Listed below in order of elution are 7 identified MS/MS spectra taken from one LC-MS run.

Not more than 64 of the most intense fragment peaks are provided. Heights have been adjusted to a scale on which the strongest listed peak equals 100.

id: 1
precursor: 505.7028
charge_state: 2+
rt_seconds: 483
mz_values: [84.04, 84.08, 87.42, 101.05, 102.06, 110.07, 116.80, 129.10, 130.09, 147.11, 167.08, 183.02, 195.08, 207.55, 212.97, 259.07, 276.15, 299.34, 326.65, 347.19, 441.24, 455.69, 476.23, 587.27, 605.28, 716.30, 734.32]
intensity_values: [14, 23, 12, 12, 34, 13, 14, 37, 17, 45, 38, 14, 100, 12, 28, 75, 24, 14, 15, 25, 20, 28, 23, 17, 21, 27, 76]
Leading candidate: EM(ox)EEEAEK 0.99
PTMs: oxidation on M2
Error: +0.0 ppm
Bonds covered: 6 of 7
Residues the ladder does not order: E1-M2
Peak assignments: 734.32 y6; 259.07 b2-H2O; 147.11 y1; 129.10 y1-H2O; 102.06 a1; 716.30 y6-H2O; 347.19 y3; 276.15 y2; 476.23 y4; 84.08 immonium K-NH3; 605.28 y5; 130.09 y1-NH3; 587.27 y5-H2O; 84.04 immonium E-H2O

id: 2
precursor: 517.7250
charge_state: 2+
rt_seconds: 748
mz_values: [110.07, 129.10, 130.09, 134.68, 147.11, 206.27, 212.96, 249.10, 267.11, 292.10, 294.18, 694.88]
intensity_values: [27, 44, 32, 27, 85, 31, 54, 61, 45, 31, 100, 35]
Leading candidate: EHTEEDFK 0.85; or something else 0.15
PTMs: none
Error: +0.2 ppm
Bonds covered: 4 of 7
Residues the ladder does not order: E1-H2, T3-E4, E5-D6
Peak assignments: 294.18 y2; 147.11 y1; 249.10 b4 2+; 267.11 b2; 129.10 y1-H2O; 130.09 y1-NH3; 110.07 immonium H

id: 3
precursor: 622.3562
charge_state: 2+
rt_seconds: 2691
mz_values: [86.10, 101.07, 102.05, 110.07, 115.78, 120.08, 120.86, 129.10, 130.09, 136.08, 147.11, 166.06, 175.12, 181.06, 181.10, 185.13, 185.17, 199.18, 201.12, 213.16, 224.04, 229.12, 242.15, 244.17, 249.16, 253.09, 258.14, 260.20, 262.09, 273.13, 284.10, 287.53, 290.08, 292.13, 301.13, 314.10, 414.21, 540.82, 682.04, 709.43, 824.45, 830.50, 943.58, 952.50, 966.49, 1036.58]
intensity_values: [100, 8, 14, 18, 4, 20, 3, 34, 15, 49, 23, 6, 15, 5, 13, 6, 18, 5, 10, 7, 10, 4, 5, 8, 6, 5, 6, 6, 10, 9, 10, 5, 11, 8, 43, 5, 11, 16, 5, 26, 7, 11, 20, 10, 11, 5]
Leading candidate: YHILQESLIK 0.90
PTMs: none
Error: +0.5 ppm
Bonds covered: 5 of 9
Residues the ladder does not order: L4-L8
Peak assignments: 86.10 immonium L/I; 136.08 immonium Y; 301.13 b2; 129.10 y1-H2O; 147.11 y1; 943.58 y8; 110.07 immonium H; 540.82 y9 2+; 130.09 y1-NH3; 102.05 immonium E; 414.21 b3; 830.50 y7; 201.12 int(SL); 273.13 a2; 101.07 immonium Q; 260.20 y2; 242.15 int(LQ)

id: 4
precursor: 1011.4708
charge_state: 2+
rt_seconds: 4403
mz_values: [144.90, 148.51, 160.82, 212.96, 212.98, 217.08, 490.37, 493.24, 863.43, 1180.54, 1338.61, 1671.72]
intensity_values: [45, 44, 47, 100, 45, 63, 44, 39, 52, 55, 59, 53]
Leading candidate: TDLPAWSAAMDAGLEAM(ox)QK 0.90
PTMs: oxidation on M17
Error: +1.8 ppm
Bonds covered: 5 of 18
Residues the ladder does not order: T1-D2, L3-W6, S7-A8, A9-D11, A12-E15, A16-K19
Peak assignments: 217.08 b2; 1338.61 y13; 1180.54 y11; 863.43 y8; 493.24 y4

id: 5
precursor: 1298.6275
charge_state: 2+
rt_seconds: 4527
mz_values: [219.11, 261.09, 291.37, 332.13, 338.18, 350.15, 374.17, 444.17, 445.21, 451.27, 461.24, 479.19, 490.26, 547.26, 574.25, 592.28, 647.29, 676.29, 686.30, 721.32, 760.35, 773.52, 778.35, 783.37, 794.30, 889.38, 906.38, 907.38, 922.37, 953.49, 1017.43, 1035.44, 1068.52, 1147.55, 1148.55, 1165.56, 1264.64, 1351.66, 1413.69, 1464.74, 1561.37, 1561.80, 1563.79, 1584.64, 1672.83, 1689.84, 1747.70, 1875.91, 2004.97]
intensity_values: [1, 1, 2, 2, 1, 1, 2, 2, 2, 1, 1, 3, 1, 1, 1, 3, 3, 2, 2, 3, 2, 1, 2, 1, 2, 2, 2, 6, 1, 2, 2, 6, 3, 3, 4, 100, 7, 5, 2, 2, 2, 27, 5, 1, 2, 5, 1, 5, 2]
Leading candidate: FAMELEGEQPLSVPPSTNSMLYR 0.99
PTMs: none
Error: +2.1 ppm
Bonds covered: 16 of 22
Residues the ladder does not order: F1-A2, P15-T17, N18-M20, Y22-R23
Peak assignments: 1165.56 y10; 1561.80 y14; 1264.64 y11; 1035.44 b9; 907.38 b8; 1351.66 y12; 1875.91 y17; 1689.84 y15; 1148.55 y10-NH3; 1147.55 y10-H2O; 721.32 b6; 592.28 b5; 1068.52 y9; 479.19 b4; 1672.83 y15-NH3; 1017.43 b9-H2O; 444.17 int(EGEQ); 374.17 int(MEL); 1464.74 y13; 1413.69 b13-H2O; 778.35 b7; 332.13 int(AME); 889.38 b8-H2O; 2004.97 y18; 445.21 int(AMEL); 350.15 b3; 338.18 y2; 219.11 b2; 783.37 y6; 261.09 int(ME); 451.27 y3

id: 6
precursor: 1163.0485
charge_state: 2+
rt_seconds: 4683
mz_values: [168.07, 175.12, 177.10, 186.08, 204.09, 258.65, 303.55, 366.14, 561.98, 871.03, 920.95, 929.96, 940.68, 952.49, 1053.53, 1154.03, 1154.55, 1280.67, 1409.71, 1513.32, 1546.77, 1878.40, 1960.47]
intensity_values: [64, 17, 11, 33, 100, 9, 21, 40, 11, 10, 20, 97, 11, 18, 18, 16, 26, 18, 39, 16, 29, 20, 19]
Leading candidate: GFFDPNTHENLTYMQLLER 0.90
PTMs: none
Error: -3.1 ppm
Bonds covered: 7 of 18
Residues the ladder does not order: G1-D4, P5-T7, N10-L11, Y13-E18
Peak assignments: 929.96 y15 2+; 1409.71 y11; 1546.77 y12; 1154.55 p-NH3 2+; 920.95 y15-H2O 2+; 1280.67 y10; 1053.53 y8; 952.49 y7; 175.12 y1; 1154.03 p-H2O 2+; 177.10 a2

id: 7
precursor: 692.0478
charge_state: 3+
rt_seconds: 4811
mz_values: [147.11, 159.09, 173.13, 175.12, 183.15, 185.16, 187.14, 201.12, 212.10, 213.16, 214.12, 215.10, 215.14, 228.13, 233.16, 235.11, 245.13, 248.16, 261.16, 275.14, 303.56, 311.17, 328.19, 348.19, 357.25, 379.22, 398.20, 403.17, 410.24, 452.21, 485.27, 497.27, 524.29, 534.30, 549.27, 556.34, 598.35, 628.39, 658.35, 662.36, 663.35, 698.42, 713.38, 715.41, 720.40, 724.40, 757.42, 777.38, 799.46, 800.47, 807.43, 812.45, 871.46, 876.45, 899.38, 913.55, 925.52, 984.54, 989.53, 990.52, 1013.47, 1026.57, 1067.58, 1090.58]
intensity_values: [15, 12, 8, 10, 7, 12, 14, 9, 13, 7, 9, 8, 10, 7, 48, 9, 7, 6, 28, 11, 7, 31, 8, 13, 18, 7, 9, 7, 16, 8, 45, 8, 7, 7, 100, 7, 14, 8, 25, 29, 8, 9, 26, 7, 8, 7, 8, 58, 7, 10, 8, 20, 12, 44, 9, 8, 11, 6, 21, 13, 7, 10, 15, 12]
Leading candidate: IFSPNVVNLTLVDLPGM(ox)TK 0.99
PTMs: oxidation on M17
Error: +1.7 ppm
Bonds covered: 14 of 18
Residues the ladder does not order: I1-F2, P4-V6, G16-M17
Peak assignments: 549.27 y5; 777.38 y7; 233.16 a2; 485.27 y5-CH4SO; 876.45 y8; 311.17 int(PNV); 662.36 y6; 261.16 b2; 713.38 y7-CH4SO; 658.35 b6; 989.53 y9; 812.45 y8-CH4SO; 410.24 int(PNVV); 147.11 y1; 1067.58 b10-H2O; 187.14 int(LT-CO); 598.35 y6-CH4SO; 212.10 int(PN); 348.19 b3; 185.16 int(LV-CO); 871.46 b8; 1090.58 y10; 275.14 y5 2+; 215.14 int(LT); 398.20 int(SPNV); 235.11 int(FS); 214.12 int(NV); 452.21 y4; 757.42 b7; 215.10 int(VD); 328.19 int(LVD); 228.13 int(NL); 403.17 int(PGM(ox)T); 213.16 int(LV); 248.16 y2; 984.54 b9

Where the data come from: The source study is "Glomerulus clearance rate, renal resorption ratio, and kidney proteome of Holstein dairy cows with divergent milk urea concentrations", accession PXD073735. The sample originates from Bos taurus. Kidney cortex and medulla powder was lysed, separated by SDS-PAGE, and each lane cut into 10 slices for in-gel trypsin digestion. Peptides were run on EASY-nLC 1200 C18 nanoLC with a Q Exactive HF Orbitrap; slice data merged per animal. Sample details: strain: German Holstein; material: kidney cortex and medulla; medium: total mixed ration, 15% crude protein. Digestion was done with trypsin. The measurements were made on Q Exactive HF.